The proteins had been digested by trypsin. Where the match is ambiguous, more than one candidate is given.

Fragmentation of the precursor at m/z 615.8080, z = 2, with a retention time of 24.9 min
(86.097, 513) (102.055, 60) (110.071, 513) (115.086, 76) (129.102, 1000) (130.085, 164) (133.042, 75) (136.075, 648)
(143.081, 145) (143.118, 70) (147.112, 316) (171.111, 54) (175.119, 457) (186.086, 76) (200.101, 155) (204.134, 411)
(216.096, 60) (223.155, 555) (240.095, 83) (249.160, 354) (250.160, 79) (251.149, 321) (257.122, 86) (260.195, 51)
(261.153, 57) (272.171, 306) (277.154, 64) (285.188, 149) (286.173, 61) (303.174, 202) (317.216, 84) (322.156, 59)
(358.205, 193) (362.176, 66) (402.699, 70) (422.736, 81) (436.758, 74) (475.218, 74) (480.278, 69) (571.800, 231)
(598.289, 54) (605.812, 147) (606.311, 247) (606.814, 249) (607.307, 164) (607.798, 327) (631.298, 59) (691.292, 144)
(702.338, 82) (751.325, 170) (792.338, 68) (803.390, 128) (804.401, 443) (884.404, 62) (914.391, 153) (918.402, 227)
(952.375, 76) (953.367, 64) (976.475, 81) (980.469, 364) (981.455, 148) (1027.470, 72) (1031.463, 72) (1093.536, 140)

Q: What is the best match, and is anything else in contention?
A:
1) HIENQEYLGK | 0.99

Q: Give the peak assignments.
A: 129.102 = y1-H2O+ | 136.075 = immonium Y | 223.155 = a2+ | 86.097 = immonium L/I | 110.071 = immonium H | 204.134 = y2+ | 980.469 = y8+ | 249.160 = internal-YL-CO | 251.149 = b2+ | 147.112 = y1+ | 606.814 = parent-H2O++ | 751.325 = b6+ | 130.085 = y1-NH3+ | 607.307 = parent-NH3++ | 914.391 = b7+ | 1093.536 = y9+ | 317.216 = y3+ | 1027.470 = b8+ | 143.118 = internal-LG-CO | 480.278 = y4+ | 362.176 = b3-H2O+ | 277.154 = internal-YL | 102.055 = immonium E | 171.111 = internal-LG

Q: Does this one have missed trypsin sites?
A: No missed cleavages.

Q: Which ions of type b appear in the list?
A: b2, b6, b7 and b8.

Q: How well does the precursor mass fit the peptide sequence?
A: With a calculated m/z of 615.8093, the error comes to -2.1 ppm.